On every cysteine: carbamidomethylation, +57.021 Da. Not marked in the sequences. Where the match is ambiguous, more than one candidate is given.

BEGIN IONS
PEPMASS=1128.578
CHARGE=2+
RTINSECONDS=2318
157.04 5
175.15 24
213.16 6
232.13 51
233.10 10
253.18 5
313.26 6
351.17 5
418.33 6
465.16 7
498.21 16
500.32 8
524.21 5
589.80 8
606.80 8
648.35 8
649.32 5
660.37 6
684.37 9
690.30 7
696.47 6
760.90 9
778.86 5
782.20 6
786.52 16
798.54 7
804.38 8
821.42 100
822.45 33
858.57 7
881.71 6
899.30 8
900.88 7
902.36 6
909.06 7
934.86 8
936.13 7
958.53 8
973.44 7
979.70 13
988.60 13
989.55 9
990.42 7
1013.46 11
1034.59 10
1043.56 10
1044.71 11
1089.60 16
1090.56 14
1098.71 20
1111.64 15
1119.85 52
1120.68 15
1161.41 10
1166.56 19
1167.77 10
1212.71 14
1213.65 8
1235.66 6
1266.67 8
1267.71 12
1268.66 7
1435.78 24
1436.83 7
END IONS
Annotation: y1 at 175.15, y2 at 232.13, y4 at 498.21, y7 at 821.42, y11 at 1161.41, b4 at 500.32, b15 at 1435.78, y1-H2O at 157.04, y7-NH3 at 804.38, b2-NH3 at 253.18, b6 or y6 at 684.37, p-H2O++ at 1119.85, y7 M+1 at 822.45, b15 M+1 at 1436.83
Peptide candidates:
#1 IRETIAALGGLPGADHGEHEGR | good, 90%
PTMs: none
Molecular formula: C95H154N32O32
Theoretical neutral mass: 2255.1407 Da
Backbone bonds with an ion: 6 of 21
Protein match: FHA domain containing protein (MSMEI_1595, I7FGU0)
Residues: 143-164
Species: Mycolicibacterium smegmatis
Observed mass: 2255.141 Da

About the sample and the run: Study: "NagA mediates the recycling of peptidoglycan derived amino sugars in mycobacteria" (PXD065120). Source organism: Mycolicibacterium smegmatis. Sample details: material: whole cells; medium: Middlebrook 7H9; time: mid-exponential phase (OD600 0.8); genotype: wild type. The digestion used trypsin. Spectra from Orbitrap Fusion. Fragment masses are of low resolution, good to about 0.5 m/z.